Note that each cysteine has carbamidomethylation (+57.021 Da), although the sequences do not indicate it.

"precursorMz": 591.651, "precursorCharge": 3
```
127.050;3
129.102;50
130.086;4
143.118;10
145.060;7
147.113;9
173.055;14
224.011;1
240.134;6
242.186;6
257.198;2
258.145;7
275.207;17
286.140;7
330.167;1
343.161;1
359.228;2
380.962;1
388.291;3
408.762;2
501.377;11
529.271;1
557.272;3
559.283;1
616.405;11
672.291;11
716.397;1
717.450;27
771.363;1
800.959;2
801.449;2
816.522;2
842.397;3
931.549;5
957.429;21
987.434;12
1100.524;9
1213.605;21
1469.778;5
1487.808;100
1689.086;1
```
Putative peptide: DGIGDRVEDVTDLLKK (confidence 99%)
Modified residues: none; Elemental formula: C75H129N21O28; Calculated monoisotopic mass: 1771.9316 Da; Matched intensity: 78%; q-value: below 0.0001; Species: Nitrososphaera viennensis; Order not fixed by the main ion series: D1-G2, D5-E8
Ion assignments:
```
127.050;3 none
129.102;50 y1-H2O
130.086;4 y1-NH3
143.118;10 none
145.060;7 a2
147.113;9 y1
173.055;14 b2
224.011;1 none
240.134;6 none
242.186;6 int. LK
257.198;2 y2-H2O
258.145;7 a3
275.207;17 y2
286.140;7 b3
330.167;1 int. TDL
343.161;1 b4
359.228;2 y6++
380.962;1 none
388.291;3 y3
408.762;2 y7++
501.377;11 y4
529.271;1 none
557.272;3 none
559.283;1 none
616.405;11 y5
672.291;11 none
716.397;1 none
717.450;27 y6
771.363;1 none
800.959;2 none
801.449;2 none
816.522;2 y7
842.397;3 b8
931.549;5 y8
957.429;21 b9
987.434;12 none
1100.524;9 none
1213.605;21 none
1469.778;5 y13-H2O
1487.808;100 y13
1689.086;1 none
```

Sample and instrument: Material from Nitrososphaera viennensis EN76 was analysed. Experimental condition: strain: EN76; material: cells; treatment: copper limitation (TETA chelator); time: 13 days; extract: TRIzol protein extract. Protein cleavage by trypsin. The instrument was Q Exactive Plus. Where isotope peaks gave a fragment's charge, it was converted to its singly charged m/z.